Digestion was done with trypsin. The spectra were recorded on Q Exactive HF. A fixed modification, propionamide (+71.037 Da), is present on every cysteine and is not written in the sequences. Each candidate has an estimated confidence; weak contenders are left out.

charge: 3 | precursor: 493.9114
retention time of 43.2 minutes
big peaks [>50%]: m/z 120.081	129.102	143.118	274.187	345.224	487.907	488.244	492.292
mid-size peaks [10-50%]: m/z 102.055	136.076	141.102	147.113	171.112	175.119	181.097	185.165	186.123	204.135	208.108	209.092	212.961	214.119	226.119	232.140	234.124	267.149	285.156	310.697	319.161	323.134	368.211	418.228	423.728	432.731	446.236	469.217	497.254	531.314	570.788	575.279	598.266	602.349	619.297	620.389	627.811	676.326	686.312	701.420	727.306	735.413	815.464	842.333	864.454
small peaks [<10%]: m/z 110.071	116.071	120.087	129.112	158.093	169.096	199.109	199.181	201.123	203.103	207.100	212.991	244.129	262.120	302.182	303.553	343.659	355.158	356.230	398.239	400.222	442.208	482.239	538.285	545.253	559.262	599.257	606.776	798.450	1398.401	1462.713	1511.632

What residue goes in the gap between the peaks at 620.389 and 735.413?
The gap equals 115.024 and corresponds to aspartate (D), which has a residue mass of 115.027.

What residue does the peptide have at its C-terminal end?
Arginine, written R.

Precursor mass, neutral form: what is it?
1478.712 Da = 3 × (m/z − 1.00728).

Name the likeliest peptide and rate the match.
#1 QPNFEEDKFLGR (prob. 99%)

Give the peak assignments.
y_1 +R 175.12; y_2 +G 232.14; y_3 +L 345.22; y_4 +F 492.29; y_5 +K 620.39; y_5(2+) 310.70; y_6 +D 735.41; y_6(2+) 368.21; y_7 +E 864.45; y_7(2+) 432.73; y_8(2+) +E 497.25; y_9(2+) +F 570.79; y_10(2+) +N 627.81; b_2 +QP 226.12; y_1-17 158.09; y_5-17(2+) 302.18; y_7-18(2+) 423.73; y_10-17(2+) 619.30; b_2-18 208.11; b_2-17 209.09; b_3-17 323.13; b_4-18 469.22; b_5-18 598.27; b_6-18 727.31; b_7-18 842.33; parent-18(3+) 487.91; int LG-28 143.12; int LG 171.11; int NF-28 234.12; int DK 244.13; int NF 262.12; immonium E 102.06; immonium F 120.08; immonium R 129.11

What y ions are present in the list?
y1, y2, y3, y4, y5, y6, y7, y8, y9 and y10.